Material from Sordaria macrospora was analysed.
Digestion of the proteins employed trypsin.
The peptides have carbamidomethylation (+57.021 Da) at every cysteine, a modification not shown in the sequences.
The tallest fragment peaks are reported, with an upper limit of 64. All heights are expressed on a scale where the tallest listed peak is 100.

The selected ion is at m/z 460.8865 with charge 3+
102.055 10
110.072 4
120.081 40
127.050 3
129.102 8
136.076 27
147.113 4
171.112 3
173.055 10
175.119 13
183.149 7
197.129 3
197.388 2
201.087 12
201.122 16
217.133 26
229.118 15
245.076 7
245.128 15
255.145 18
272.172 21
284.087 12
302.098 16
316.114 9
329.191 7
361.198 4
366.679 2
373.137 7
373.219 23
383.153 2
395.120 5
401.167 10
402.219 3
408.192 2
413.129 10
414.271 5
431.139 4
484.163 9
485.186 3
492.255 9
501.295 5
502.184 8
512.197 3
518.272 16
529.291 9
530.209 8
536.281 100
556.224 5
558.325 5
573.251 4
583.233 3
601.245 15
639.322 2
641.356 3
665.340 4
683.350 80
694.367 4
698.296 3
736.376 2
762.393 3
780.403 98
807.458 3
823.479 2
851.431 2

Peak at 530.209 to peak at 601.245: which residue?
The spacing comes out at 71.036. That corresponds to alanine (A), residue mass 71.037.

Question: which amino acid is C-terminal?
Arginine, i.e. R.

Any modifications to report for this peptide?
No, none.

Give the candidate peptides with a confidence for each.
#1 VEGDEAPFYTPR	99%

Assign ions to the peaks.
536.281 [y4]; 780.403 [y6]; 683.350 [y5]; 120.081 [immonium F]; 136.076 [immonium Y]; 217.133 [int PF-CO]; 373.219 [y3]; 272.172 [y2]; 255.145 [y2-NH3]; 201.122 [a2]; 518.272 [y4-H2O]; 302.098 [int EGD]; 229.118 [b2]; 245.128 [int PF]; 601.245 [b6]; 175.119 [y1]; 284.087 [int EGD-H2O]; 201.087 [int EA]; 401.167 [b4]; 173.055 [int GD]; 102.055 [immonium E]; 316.114 [int DEA]; 530.209 [b5]; 245.076 [int DE]; 373.137 [int GDEA]; 665.340 [y5-H2O]; 431.139 [int EGDE]; 573.251 [a6]; 762.393 [y6-H2O]; 583.233 [b6-H2O]; 698.296 [b7]; 512.197 [b5-H2O]; 383.153 [b4-H2O]; 408.192 [int PFY]

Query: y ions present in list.
y1, y2, y3, y4, y5 and y6.

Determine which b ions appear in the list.
b2, b4, b5, b6 and b7.